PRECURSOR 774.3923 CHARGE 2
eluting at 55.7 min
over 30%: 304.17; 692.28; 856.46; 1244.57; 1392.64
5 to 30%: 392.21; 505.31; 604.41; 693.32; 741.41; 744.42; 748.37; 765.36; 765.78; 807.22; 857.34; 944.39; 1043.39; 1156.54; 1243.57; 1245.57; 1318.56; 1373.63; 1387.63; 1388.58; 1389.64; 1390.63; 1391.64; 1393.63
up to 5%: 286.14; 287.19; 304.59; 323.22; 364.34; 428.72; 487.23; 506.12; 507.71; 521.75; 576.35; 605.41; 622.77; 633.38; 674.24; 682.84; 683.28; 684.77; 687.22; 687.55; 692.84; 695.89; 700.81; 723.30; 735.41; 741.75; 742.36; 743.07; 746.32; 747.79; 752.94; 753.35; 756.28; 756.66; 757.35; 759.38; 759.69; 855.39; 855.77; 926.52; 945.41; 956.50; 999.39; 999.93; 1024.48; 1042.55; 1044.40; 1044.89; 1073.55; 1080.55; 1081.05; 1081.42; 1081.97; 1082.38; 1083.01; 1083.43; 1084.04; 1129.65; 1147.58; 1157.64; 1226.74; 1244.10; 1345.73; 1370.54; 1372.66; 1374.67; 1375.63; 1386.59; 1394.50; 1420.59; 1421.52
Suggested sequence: (+304.21)-SIVHDWSDER (prob. 99%)
PTMs: a TMTpro tag on the N-terminus
Theoretical neutral mass: 1546.7701 Da
Precursor mass error: -0.0 ppm
Bonds covered: 9 of 9
Species: Streptomyces formicae
Observed mass: 1546.770 Da
Order not fixed by the main ion series: none
Fragment ions: y2-NH3+ = 287.19 | y2+ = 304.17 | b1+ = 392.21 | b2-H2O+ = 487.23 | b2+ = 505.31 | a3+ = 576.35 | b3+ = 604.41 | b3+ isotope = 605.41 | y5+ = 692.28 | b4-H2O+ = 723.30 | b4+ = 741.41 | parent-H2O++ = 765.36 | y6+ = 807.22 | b5+ = 856.46 | b5+ isotope = 857.34 | y7+ = 944.39 | y7+ isotope = 945.41 | b6-H2O+ = 1024.48 | b6+ = 1042.55 | y8+ = 1043.39 | y8+ isotope = 1044.40 | b7+ = 1129.65 | y9+ = 1156.54 | y9+ isotope = 1157.64 | b8+ = 1244.57 | b8+ isotope = 1245.57 | b9+ = 1373.63 | b9+ isotope = 1374.67

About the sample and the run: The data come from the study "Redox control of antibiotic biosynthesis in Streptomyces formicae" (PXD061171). The sample was taken from Streptomyces formicae. Sample details: material: whole-cell biomass; medium: SFM agar; time: 5 days growth. The enzyme used for digestion was trypsin. Instrument: Orbitrap Eclipse, CID. Fragments were measured at unit resolution, so match them within 0.5 m/z.